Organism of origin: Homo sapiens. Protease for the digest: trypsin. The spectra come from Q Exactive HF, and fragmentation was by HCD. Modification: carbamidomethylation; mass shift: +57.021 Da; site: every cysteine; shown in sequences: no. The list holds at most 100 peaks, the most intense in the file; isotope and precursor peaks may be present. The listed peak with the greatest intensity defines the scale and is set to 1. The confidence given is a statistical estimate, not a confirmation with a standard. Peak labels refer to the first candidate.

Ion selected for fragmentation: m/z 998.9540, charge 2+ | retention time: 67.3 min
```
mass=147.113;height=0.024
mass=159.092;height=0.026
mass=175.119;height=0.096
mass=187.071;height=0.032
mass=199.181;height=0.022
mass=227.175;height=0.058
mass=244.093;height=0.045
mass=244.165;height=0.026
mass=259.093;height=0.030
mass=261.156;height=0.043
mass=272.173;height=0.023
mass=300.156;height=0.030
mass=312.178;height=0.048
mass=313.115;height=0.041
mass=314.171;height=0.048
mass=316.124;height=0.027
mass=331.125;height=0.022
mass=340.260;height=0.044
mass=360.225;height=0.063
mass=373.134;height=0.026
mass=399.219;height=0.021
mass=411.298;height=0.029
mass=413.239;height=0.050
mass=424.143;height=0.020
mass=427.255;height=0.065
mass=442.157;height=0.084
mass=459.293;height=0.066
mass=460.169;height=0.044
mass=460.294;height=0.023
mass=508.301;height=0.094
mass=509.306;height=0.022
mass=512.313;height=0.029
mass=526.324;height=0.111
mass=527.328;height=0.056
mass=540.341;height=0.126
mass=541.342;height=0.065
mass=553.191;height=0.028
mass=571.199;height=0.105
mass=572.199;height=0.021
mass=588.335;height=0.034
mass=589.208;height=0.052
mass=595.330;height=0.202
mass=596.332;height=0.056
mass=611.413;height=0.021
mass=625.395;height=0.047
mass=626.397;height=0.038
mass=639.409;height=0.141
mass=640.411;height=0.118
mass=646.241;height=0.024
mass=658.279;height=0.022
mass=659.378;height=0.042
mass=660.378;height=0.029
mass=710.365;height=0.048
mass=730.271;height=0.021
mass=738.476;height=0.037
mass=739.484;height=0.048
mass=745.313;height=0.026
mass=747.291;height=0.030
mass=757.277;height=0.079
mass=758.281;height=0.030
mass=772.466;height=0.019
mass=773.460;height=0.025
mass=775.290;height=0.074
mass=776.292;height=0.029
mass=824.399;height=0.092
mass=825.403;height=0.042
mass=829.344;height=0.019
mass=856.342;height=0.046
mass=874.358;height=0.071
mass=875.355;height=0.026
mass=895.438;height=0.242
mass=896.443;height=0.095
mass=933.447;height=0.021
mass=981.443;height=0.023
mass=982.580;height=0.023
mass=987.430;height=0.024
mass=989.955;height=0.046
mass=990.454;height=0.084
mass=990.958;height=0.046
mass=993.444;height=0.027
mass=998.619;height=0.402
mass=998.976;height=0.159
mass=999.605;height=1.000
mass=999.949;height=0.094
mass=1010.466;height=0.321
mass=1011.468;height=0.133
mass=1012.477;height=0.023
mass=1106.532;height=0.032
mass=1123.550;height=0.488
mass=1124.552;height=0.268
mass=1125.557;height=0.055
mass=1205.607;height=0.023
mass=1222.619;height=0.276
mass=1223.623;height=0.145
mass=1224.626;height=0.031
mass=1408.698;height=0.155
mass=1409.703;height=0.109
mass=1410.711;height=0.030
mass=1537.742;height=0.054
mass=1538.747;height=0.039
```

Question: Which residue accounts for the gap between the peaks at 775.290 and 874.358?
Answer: gap=99.068; residue=valine (V); residue mass=99.068

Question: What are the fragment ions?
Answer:
175.119	y1+
312.178	y2+
508.301	y4+
595.330	y5+
710.365	y6+
824.399	y7+
895.438	y8+
1010.466	y9+
1123.550	y10+
1222.619	y11+
1408.698	y12+
1537.742	y13+
331.125	b4+
460.169	b5+
589.208	b6+
775.290	b7+
874.358	b8+
993.444	y9-NH3+
1106.532	y10-NH3+
313.115	b4-H2O+
442.157	b5-H2O+
571.199	b6-H2O+
757.277	b7-H2O+
856.342	b8-H2O+
747.291	a7+
989.955	parent-H2O++
187.071	int GE
244.093	int GGE
259.093	int EE
300.156	int LDA
373.134	int GGEE
159.092	W immonium
509.306	y4+ iso1
572.199	b6-H2O+ iso1
596.332	y5+ iso1
758.281	b7-H2O+ iso1
776.292	b7+ iso1
825.403	y7+ iso1
875.355	b8+ iso1
896.443	y8+ iso1
990.454	parent-H2O++ iso1
990.958	parent-H2O++ iso2
1011.468	y9+ iso1
1012.477	y9+ iso2
1124.552	y10+ iso1
1125.557	y10+ iso2
1223.623	y11+ iso1
1224.626	y11+ iso2
1409.703	y12+ iso1
1410.711	y12+ iso2
1538.747	y13+ iso1

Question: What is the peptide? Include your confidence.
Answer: ESGGEEWVLDANDSPVHR
Estimated confidence: secure, 99%

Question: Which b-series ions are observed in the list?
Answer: b4, b5, b6, b7 and b8.

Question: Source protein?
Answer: Unconventional myosin-IXb (MYO9B, Q13459), residues 70 to 87.